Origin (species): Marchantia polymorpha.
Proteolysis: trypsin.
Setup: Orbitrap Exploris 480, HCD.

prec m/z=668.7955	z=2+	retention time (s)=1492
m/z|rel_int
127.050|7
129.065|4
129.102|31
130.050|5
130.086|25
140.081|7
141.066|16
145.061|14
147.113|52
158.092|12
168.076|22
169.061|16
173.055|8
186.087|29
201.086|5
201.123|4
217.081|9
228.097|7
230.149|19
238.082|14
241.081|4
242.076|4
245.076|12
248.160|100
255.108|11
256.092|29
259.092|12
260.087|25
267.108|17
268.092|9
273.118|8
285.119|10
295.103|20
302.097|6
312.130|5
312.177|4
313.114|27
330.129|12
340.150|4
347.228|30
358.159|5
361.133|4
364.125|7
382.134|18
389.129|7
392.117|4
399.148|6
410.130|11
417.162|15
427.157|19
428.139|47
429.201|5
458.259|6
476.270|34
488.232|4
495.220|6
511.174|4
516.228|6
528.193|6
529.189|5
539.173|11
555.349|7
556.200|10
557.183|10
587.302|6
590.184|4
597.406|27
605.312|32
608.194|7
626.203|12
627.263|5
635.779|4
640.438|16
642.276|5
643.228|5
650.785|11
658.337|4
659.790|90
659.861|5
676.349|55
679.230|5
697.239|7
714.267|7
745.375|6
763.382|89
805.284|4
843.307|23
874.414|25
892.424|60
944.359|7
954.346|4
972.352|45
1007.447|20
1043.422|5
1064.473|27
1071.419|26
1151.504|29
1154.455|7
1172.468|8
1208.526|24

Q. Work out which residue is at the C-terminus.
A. Residue: lysine (K).

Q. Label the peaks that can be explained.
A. 147.11 is y1, 248.16 is y2, 347.23 is y3, 476.27 is y4, 605.31 is y5, 676.35 is y6, 763.38 is y7, 892.42 is y8, 1007.45 is y9, 1064.47 is y10, 1151.50 is y11, 1208.53 is y12, 186.09 is b2, 273.12 is b3, 129.10 is y1-H2O, 130.09 is y1-NH3, 230.15 is y2-H2O, 458.26 is y4-H2O, 587.30 is y5-H2O, 658.34 is y6-H2O, 745.38 is y7-H2O, 874.41 is y8-H2O, 495.22 is y9-H2O 2+, 168.08 is b2-H2O, 169.06 is b2-NH3, 255.11 is b3-H2O, 256.09 is b3-NH3, 312.13 is b4-H2O, 313.11 is b4-NH3, 427.16 is b5-H2O, 428.14 is b5-NH3, 556.20 is b6-H2O, 557.18 is b6-NH3, 643.23 is b7-H2O, 714.27 is b8-H2O, 843.31 is b9-H2O, 972.35 is b10-H2O, 1071.42 is b11-H2O, 1172.47 is b12-H2O, 158.09 is a2, 659.79 is parent-H2O 2+, 127.05 is GS-H2O internal, 145.06 is GS internal, 173.06 is GD internal, 201.09 is AE internal, 201.12 is VT internal, 217.08 is ES internal, 241.08 is EE-H2O internal, 242.08 is SGD-H2O internal, 245.08 is DE internal, 259.09 is EE internal, 260.09 is SGD internal, 302.10 is GDE internal, 330.13 is AEE internal, 340.15 is EEV-H2O internal, 358.16 is EEV internal, 389.13 is SGDE internal, 417.16 is ESAE internal

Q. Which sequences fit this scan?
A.
1. QGSGDESAEEVTK, 99%

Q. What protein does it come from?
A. RNA helicase (AXG93_1467s1250, A0A176WLM4), residues 71 to 83.

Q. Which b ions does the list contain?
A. b2 and b3.

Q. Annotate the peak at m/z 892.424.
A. m/z 892.424, ion y8, the last 8 residues (ESAEEVTK), charge 1+.